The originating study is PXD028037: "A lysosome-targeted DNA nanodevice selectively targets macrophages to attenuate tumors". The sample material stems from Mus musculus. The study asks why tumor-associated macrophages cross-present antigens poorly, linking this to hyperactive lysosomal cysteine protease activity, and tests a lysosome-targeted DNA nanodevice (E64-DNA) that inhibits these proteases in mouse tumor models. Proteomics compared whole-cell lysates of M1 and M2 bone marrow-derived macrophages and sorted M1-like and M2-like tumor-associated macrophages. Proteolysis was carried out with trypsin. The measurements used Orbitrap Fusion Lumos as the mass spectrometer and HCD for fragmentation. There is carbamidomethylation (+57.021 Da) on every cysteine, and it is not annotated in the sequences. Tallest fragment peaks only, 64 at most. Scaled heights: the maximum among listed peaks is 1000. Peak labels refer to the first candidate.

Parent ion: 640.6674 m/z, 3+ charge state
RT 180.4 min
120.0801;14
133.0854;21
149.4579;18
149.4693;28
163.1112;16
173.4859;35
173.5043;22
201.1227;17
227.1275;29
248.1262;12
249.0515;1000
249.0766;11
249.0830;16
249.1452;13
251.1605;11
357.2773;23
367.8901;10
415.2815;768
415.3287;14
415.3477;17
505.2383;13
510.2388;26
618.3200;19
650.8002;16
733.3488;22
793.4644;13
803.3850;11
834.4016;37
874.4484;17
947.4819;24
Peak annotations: 120.08 = Imm-F; 505.24 = y4; 618.32 = y5; 733.35 = y6; 834.40 = y7; 874.45 = b8; 947.48 = y8
Best hit: NPPTFFVAVLTDINSER, fairly high
PTMs: none
Molecular formula: C87H134N22O27
Monoisotopic mass: 1918.9789 Da
Mass error: +0.8 ppm
Share of listed intensity explained: 6%
Cleavages seen: 6 of 16
Taxon: Mus musculus
Order not fixed by the main ion series: N1-A8, N14-R17